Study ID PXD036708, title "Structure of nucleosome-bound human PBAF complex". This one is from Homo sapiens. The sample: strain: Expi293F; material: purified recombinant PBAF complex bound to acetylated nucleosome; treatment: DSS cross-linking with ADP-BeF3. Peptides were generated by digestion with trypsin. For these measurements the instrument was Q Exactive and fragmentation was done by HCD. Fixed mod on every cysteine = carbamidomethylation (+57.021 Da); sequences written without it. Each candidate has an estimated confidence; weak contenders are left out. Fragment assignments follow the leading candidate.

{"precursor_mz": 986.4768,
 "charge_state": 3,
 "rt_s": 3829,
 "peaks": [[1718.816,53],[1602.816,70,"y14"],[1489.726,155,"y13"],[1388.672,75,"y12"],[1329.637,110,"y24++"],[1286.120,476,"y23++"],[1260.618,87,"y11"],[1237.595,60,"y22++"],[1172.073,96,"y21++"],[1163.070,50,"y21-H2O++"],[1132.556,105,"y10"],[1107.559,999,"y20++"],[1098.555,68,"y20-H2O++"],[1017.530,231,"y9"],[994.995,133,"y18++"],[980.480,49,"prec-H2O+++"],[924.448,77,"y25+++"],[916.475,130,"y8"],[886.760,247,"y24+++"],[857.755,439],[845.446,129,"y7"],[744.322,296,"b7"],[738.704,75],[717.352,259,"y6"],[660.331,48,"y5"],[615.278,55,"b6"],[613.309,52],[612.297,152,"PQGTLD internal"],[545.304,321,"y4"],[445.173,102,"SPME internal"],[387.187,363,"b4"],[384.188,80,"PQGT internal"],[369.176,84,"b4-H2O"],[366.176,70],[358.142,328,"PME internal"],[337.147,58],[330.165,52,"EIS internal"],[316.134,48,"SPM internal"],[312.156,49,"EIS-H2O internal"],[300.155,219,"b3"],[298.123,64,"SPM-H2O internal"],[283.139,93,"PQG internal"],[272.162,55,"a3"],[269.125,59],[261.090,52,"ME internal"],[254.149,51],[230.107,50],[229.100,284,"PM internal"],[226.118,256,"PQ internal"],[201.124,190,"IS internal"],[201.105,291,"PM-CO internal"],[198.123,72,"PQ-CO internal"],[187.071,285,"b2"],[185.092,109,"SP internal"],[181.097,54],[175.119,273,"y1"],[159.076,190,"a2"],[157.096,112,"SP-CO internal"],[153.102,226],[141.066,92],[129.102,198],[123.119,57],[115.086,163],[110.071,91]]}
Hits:
1. GEISPMEPQGTLDITQQDTAKGDQLER | near certain, 99%
Mods: none | Chemical formula: C122H201N35O48S | Calculated monoisotopic mass: 2956.4084 Da | Precursor error: +0.1 ppm | Bond coverage: 19 of 26 | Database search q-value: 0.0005 | Organism: Homo sapiens | Precursor neutral mass: 2956.409 Da | Cleavage: one end was not made by the enzyme | Order taken from the database: G1-E2, P8-Q9, G10-D13, Q24-E26